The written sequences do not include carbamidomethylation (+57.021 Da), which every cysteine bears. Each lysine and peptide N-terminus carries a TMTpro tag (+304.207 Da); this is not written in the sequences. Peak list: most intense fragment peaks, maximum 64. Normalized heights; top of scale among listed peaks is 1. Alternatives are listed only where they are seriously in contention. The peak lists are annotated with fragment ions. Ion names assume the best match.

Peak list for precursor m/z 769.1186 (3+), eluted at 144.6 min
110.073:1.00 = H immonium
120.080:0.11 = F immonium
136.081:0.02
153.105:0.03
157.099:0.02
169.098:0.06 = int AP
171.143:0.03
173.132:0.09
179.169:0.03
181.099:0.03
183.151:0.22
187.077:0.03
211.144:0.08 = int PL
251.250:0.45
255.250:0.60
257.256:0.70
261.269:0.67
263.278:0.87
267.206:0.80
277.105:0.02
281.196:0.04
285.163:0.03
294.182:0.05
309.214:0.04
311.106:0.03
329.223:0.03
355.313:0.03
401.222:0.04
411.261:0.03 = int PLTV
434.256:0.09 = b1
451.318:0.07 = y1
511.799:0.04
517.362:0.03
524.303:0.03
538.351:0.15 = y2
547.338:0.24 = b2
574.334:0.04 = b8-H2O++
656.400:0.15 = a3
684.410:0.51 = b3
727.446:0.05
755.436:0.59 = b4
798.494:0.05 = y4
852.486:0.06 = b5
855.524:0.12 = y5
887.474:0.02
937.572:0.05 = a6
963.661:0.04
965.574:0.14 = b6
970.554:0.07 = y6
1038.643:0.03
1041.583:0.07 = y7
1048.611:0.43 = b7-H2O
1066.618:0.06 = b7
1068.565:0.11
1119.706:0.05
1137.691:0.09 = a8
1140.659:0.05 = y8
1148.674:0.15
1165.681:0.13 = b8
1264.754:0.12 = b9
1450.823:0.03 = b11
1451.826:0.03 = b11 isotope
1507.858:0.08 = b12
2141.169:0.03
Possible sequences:
1. ELHAPLTVVADGLFSK (99%)
Modified residues: only the fixed ones | Chemical formula: C94[13C]14H175N21[15N]4O29 | Monoisotopic mass: 2304.3339 Da | Mass error: +0.0 ppm | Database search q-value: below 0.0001 | Taxon: Cricetulus griseus | Precursor neutral mass: 2304.334 Da | Order not shown by the fragments: L13-F14

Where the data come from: Source organism: Cricetulus griseus. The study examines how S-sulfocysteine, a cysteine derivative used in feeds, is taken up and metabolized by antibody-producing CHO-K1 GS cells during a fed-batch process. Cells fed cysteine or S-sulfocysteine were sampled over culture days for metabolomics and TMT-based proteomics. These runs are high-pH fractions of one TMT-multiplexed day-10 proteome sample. Experimental condition: run type: fraction series; strain: CHO-K1 GS; material: cells; extract: tryptic peptides, high pH reversed-phase fraction; fraction: fraction 4. The digesting enzyme was trypsin. Acquisition instrument: timsTOF Pro.